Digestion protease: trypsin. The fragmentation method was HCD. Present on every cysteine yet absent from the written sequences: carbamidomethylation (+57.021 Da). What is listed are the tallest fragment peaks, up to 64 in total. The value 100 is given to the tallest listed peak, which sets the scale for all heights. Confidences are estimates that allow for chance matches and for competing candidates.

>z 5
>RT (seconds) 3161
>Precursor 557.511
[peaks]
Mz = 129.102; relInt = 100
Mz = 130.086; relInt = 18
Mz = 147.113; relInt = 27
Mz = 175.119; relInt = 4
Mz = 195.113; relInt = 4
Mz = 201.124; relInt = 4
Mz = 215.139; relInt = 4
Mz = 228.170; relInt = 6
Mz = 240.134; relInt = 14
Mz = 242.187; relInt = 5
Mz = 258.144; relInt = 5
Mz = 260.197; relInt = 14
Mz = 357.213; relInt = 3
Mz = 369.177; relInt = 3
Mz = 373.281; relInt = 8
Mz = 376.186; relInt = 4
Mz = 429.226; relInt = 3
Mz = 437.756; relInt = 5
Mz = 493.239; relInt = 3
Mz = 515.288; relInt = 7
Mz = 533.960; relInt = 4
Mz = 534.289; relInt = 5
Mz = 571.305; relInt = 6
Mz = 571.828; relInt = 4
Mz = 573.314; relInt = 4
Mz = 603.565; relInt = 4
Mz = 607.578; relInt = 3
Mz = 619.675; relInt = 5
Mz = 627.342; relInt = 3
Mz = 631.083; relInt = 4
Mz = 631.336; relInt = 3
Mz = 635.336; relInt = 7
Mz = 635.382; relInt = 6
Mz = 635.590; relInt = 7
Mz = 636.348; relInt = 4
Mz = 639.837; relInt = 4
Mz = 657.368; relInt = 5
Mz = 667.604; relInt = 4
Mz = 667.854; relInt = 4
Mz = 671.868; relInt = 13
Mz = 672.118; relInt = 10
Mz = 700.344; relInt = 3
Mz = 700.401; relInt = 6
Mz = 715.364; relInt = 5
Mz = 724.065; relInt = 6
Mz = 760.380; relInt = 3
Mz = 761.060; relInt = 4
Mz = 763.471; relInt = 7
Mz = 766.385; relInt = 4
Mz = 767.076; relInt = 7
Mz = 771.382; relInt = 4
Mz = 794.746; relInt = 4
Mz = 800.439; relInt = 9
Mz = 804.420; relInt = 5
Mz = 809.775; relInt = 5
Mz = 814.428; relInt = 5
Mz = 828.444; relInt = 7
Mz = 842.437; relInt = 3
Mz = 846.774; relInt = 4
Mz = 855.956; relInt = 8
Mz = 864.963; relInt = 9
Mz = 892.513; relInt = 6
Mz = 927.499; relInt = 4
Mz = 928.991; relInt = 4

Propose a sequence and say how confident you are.
VKEKEAELKEAEKELHEKFDLLK
Estimated probability: 99%

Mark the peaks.
y1-H2O	129.102
y1	147.113
y1-NH3	130.086
internal-KE-H2O	240.134
y2	260.197
y13²⁺	800.439
y14²⁺	864.963
y3	373.281
y14-H2O²⁺	855.956
y8²⁺	515.288
y19³⁺	767.076
y6	763.471
y5	635.382
y18³⁺	724.065
y7	892.513
y11²⁺	700.401
b2	228.170
y20³⁺	809.775
b7	814.428
y2-H2O	242.187
b20³⁺	804.420
y15³⁺	619.675
y16³⁺	657.368
internal-KE	258.144
y7-H2O²⁺	437.756
y10²⁺	636.348
y9²⁺	571.828
internal-FDL	376.186
y13³⁺	533.960
b3	357.213
y10-H2O²⁺	627.342
b16³⁺	631.336

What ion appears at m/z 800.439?
The m/z 800.439 peak is y13²⁺, meaning the last 13 residues (AEKELHEKFDLLK), charge 2+.

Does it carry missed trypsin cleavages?
5, on the C-terminal side of K2, K4, K9, K13 and K18.